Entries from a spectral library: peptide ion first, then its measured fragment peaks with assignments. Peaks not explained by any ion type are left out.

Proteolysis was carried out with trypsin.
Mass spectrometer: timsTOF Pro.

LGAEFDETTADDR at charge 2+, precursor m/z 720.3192
242.147	46	b3
258.109	90	internal GAE
290.149	200	y2
343.196	46	a4
371.190	81	b4
405.171	108	y3
476.208	135	y4
518.259	100	b5
535.218	56	y9++
577.259	412	y5
615.281	91	b6-H2O
633.290	83	b6
635.273	57	y11++
678.303	489	y6
711.313	90	p-H2O++
807.349	637	y7
904.360	54	y8-H2O
922.374	824	y8
1069.442	999	y9
1181.472	50	y10-NH3
1198.486	195	y10
1326.536	301	y12
1439.628	762	p
Posterior probability: 99%

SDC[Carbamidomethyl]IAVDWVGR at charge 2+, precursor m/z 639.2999
286.139	20	internal AVD
335.104	51	a3
345.158	53	internal C[Carbamidomethyl]IA
363.096	195	b3
448.182	14	a4
476.179	21	b4
517.287	273	y4
587.274	15	y10-NH3++
632.311	353	y5
731.380	548	y6
761.313	27	b7
784.412	22	y7-H2O
785.393	21	y7-NH3
802.419	999	y7
915.501	304	y8
1075.531	36	y9
Posterior probability: 99%